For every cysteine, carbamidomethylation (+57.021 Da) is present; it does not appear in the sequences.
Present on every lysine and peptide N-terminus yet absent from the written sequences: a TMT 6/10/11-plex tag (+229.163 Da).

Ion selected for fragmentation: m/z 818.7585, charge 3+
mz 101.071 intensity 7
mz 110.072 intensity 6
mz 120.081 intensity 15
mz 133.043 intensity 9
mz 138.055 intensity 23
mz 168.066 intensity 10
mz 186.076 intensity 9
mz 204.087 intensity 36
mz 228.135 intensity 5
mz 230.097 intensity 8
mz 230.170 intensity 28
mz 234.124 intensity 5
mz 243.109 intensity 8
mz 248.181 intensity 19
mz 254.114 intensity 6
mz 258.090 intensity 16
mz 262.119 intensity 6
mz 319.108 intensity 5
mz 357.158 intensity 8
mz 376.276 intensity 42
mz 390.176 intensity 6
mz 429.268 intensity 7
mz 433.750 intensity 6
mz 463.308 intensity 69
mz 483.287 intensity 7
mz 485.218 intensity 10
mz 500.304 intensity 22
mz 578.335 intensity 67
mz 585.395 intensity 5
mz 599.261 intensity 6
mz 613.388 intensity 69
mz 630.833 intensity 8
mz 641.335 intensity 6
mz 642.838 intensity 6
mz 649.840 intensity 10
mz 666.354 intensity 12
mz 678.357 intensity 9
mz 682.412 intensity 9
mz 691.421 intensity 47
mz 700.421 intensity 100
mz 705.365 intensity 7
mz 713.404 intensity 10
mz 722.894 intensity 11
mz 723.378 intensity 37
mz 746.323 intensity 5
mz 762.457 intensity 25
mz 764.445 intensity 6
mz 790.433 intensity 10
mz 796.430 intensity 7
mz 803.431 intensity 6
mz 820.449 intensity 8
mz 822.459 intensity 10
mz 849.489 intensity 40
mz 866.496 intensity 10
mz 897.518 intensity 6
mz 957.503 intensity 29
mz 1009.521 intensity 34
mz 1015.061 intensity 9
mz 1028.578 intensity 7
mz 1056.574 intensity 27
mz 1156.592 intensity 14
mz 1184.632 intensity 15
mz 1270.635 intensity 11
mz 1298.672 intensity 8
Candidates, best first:
- AQAISPCVQNFCSALDSK, 99%
Modifications: only the fixed ones; Chemical formula: C99[13C]8H174N26[15N]2O33S2; Precursor mass error: +3.6 ppm; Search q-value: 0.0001
Annotated peaks: 376.28 (y1); 463.31 (y2); 578.34 (y3); 691.42 (y4); 762.46 (y5); 849.49 (y6); 1009.52 (y7); 1156.59 (y8); 1270.64 (y9); 429.27 (b2); 500.30 (b3); 613.39 (b4); 700.42 (b5); 957.50 (b7); 1056.57 (b8); 1184.63 (b9); 1298.67 (b10); 682.41 (b5-H2O); 585.40 (a4); 1028.58 (a8); 228.14 (int(VQ)); 230.10 (int(PC-CO)); 234.12 (int(NF-CO)); 243.11 (int(QN)); 258.09 (int(PC)); 262.12 (int(NF)); 319.11 (int(CSA)); 357.16 (int(PCV)); 390.18 (int(QNF)); 485.22 (int(PCVQ)); 599.26 (int(PCVQN)); 101.07 (imm(Q)); 120.08 (imm(F)); 133.04 (imm(C(cam))); 230.17 (tag ion)

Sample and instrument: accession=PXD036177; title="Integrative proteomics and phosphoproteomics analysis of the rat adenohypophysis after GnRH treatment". The sample under study is from Rattus norvegicus. Conditions of this sample: material: adenohypophysis; multiplexed conditions: negative control and GnRH (gonadorelin) treated. Protease for the digest: trypsin. Peptides were fragmented with HCD and the spectra were recorded on Q Exactive HF.